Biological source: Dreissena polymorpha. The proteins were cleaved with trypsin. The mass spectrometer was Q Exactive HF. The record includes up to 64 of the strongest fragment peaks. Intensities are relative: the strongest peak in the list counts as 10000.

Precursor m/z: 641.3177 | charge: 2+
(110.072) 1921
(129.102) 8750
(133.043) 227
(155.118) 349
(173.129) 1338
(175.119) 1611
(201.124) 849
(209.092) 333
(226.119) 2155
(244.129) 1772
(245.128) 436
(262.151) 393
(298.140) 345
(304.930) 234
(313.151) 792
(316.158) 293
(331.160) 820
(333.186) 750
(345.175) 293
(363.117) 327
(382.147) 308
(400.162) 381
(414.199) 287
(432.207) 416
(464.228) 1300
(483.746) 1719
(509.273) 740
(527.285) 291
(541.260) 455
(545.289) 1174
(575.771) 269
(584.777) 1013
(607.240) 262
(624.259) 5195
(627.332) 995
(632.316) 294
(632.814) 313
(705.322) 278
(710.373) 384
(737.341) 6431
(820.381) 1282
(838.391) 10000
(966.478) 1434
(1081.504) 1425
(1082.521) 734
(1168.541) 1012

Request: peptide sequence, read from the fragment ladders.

With a charge of 2+, the precursor at m/z 641.3177 amounts to 1280.621 Da as a neutral molecule.

The y series goes from the C-terminus, and its starting value is water plus a proton (19.018):
y1 175.119: +156.101 = R
y2 262.151: +87.032 = S
y3 333.186: +71.035 = A
y4 464.228: +131.042 = M
y5 624.259: +160.031 = C(+57.02)
y6 737.341: +113.082 = L/I
y7 838.391: +101.050 = T
y8 966.478: +128.087 = K
y9 1081.504: +115.026 = D
y10 1168.541: +87.037 = S
Intact peptide (MH+) less the final y ion: 113.09 = L/I

Series: b; read from: N-terminus; start: a proton (1.007):
b2 201.124: +200.117 = tentatively L/I + S, or T + V, order unknown
b 545.289: +344.165 = a gap that this step does not resolve

So the match is LSDKTIC[Carbamidomethyl]MASR, and its mass works out to 1280.622 Da. Note that the steps do not separate L from I.

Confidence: 99%
Peaks accounted for: y1 (175.119); y2 (262.151); y3 (333.186); y4 (464.228); y5 (624.259); y6 (737.341); y7 (838.391); y8 (966.478); y8++ (483.746); y9 (1081.504); y9++ (541.260); y10 (1168.541); y10++ (584.777); b2 (201.124); b5 (545.289); y2-NH3 (245.128); y3-NH3 (316.158); y5-NH3 (607.240); y7-H2O (820.381); y10-H2O++ (575.771); b3-H2O (298.140); b5-H2O (527.285); a2 (173.129); prec-H2O++ (632.316); int DK (244.129); int SDK-H2O (313.151); int SDK (331.160); int DKT (345.175); int C[Carbamidomethyl]MA (363.117); int SDKT (432.207); imm. C(cam) (133.043); prec-H2O++ isotope (632.814)